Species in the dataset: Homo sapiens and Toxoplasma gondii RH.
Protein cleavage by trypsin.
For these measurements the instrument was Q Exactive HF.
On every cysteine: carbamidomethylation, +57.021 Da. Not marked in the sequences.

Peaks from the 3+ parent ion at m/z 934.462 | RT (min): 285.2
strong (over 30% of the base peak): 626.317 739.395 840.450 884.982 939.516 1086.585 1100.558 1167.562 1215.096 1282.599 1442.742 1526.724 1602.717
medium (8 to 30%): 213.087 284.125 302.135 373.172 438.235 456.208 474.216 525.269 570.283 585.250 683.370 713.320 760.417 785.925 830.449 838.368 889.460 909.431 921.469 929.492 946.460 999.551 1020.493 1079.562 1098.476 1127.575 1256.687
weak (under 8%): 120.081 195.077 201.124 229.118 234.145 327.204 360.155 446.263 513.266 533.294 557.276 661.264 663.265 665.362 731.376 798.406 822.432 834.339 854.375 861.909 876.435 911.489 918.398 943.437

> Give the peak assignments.
234.145 = y2 | 438.235 = y4 | 525.269 = y5 | 626.317 = y6 | 739.395 = y7 | 840.450 = y8 | 939.516 = y9 | 1086.585 = y10 | 1256.687 = y12 | 1442.742 = y14 | 785.925 = y15^2+ | 884.982 = y17^2+ | 1215.096 = y23^2+ | 302.135 = b3 | 373.172 = b4 | 474.216 = b5 | 918.398 = b9 | 1602.717 = b16 | 822.432 = y8-H2O | 213.087 = b2-H2O | 284.125 = b3-H2O | 456.208 = b5-H2O | 585.250 = b6-H2O | 201.124 = int VT | 229.118 = int DL | 327.204 = int PTK | 513.266 = int PTKGE | 120.081 = immonium F

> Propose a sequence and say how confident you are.
(+42.01)-STAATESDLDPTKGEGLFVTLTSGFSK
Conf.: 99%

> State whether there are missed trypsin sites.
Yes, 1; the enzyme did not cut after K13.

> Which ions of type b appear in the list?
b3, b4, b5, b9 and b16.

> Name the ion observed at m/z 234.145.
The ion observed at m/z 234.145 is y2. It represents the last 2 residues (SK), charge 1+.

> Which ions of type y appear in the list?
y2, y4, y5, y6, y7, y8, y9, y10, y12, y14, y15, y17 and y23.